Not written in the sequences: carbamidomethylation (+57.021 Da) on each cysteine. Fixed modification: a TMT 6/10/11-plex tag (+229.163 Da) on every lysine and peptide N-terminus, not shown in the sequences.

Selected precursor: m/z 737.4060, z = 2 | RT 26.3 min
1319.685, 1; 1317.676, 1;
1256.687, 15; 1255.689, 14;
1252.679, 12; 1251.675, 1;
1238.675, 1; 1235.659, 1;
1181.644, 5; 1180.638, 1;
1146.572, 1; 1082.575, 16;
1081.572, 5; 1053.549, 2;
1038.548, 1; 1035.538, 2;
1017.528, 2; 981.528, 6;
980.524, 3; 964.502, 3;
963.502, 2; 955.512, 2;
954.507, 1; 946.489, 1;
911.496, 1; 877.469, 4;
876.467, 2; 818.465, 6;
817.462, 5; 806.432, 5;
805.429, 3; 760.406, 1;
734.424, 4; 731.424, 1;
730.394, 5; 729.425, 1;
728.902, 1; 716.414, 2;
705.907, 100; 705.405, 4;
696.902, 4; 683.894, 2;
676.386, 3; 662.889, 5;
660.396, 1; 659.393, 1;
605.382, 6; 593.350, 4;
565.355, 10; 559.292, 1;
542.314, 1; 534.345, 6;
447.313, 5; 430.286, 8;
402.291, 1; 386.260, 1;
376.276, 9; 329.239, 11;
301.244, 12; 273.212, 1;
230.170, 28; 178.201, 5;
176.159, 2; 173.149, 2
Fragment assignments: 376.276 y1 +K; 447.313 y2 +A; 534.345 y3 +S; 605.382 y4 +A; 734.424 y5 +E; 329.239 b1 +V; 430.286 b2 +T; 593.350 b3 +Y; 716.414 y5-H2O; 817.462 y6-CH4SO; 980.524 y7-CH4SO; 1081.572 y8-CH4SO; 676.386 b4-CH4SO; 805.429 b5-CH4SO; 876.467 b6-CH4SO; 963.502 b7-CH4SO; 301.244 a1; 402.291 a2; 565.355 a3; 705.405 precursor-CH4SO++; 230.170 whole tag
Top hit: VTYM[Oxidation]EASAK, 0.99
Mods: oxidation on M4
Chemical formula: C59[13C]8H110N12[15N]2O20S
Bonds covered: 8 of 8
From protein: Ras-related protein R-Ras2 (Rras2, P62071)
Position in protein: 151-159
Species: Mus musculus
Precursor neutral mass: 1472.797 Da
Residues whose order the peaks leave open: none

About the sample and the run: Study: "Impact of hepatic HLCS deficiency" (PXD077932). Taxonomy: Mus musculus. Sample details: run type: fraction series; material: liver; genotype: Hlcs floxed; time: 24 h fasted; tmt mix: eGFP-injected control and iCre-injected Hlcs liver knockout; fraction: 2. Protein digestion was performed with trypsin. These are HCD spectra acquired on Orbitrap Fusion Lumos.